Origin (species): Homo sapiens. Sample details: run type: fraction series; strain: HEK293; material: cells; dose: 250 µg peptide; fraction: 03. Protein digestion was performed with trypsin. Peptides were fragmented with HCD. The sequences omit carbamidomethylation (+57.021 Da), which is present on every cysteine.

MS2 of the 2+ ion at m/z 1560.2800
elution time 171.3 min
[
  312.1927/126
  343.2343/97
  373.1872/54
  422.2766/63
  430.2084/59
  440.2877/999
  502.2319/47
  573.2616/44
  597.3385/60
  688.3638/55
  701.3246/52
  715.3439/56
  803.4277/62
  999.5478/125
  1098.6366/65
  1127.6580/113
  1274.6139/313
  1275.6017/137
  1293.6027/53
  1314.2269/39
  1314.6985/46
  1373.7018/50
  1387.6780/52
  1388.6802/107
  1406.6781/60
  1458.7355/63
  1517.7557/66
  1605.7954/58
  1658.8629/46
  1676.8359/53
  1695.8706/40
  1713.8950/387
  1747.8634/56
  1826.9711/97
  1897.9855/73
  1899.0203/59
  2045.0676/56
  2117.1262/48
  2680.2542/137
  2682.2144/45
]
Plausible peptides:
#1 GSMVGPFQEAAFALPVSGMDKPVFTDPPVK, 90%
PTMs: none | Precursor error: -1.7 ppm | Cleavages seen: 11 of 29 | Source protein: Peptidyl-prolyl cis-trans isomerase NIMA-interacting 4 (PIN4, Q9Y237) | Position in protein: 88-117 | Taxon: Homo sapiens | Order not fixed by the main ion series: G1-A11, P15-V16, S17-G18, M19-D20, P22-V23, F24-D26, P28-K30
Explained peaks: 343.2343 -> y3, 373.1872 -> internal PFQ, 422.2766 -> y4-H2O, 430.2084 -> internal GPFQ, 440.2877 -> y4, 502.2319 -> internal PFQE, 573.2616 -> internal PFQEA, 803.4277 -> y7, 999.5478 -> y9, 1127.6580 -> y10, 1274.6139 -> b25-NH3++, 1275.6017 -> b13-H2O, 1293.6027 -> b13, 1373.7018 -> y12, 1388.6802 -> b14-H2O, 1406.6781 -> b14, 1517.7557 -> y14, 1695.8706 -> y16-H2O, 1713.8950 -> y16, 1826.9711 -> y17, 1897.9855 -> y18, 2045.0676 -> y19, 2680.2542 -> b26